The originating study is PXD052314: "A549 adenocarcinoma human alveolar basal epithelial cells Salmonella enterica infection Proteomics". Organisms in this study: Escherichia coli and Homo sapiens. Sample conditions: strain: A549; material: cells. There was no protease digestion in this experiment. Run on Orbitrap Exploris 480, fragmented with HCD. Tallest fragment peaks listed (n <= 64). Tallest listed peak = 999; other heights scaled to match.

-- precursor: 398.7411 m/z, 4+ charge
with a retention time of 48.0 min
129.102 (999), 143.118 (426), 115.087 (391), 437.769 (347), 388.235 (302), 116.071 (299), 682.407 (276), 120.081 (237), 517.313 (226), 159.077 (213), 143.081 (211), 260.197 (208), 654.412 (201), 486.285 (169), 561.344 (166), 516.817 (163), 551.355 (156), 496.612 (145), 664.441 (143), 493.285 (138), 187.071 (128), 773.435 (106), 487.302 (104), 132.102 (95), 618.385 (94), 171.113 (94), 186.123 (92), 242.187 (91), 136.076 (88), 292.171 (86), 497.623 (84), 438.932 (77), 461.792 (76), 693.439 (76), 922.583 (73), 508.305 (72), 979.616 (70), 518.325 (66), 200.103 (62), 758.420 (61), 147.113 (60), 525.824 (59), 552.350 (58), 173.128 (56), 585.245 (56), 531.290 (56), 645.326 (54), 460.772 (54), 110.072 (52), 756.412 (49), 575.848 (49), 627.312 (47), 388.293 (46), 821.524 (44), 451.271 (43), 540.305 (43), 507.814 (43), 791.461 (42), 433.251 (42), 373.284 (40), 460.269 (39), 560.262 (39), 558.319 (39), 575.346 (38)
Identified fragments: 147.113: y1 +K, 260.197: y2 +L, 388.293: y3 +K, 551.355: y4 +Y, 664.441: y5 +L, 979.616: y8 +TTI, 618.385: y11++ +AGK, 171.113: b2 +GL, 129.102: y1-H2O, 242.187: y2-H2O, 143.118: a2, 136.076: immonium Y
First choice: GLDAAGKTTILYKLK
Probability correct: 99%
Mods: none
Elemental formula: C73H126N18O21
Mass error: +0.5 ppm
Intensity explained: 30%
Backbone bonds with an ion: 8 of 14
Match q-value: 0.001
Observed mass: 1590.935 Da
Residues the ladder does not order: G1-L2, D3-A4, A5-K7, T8-I10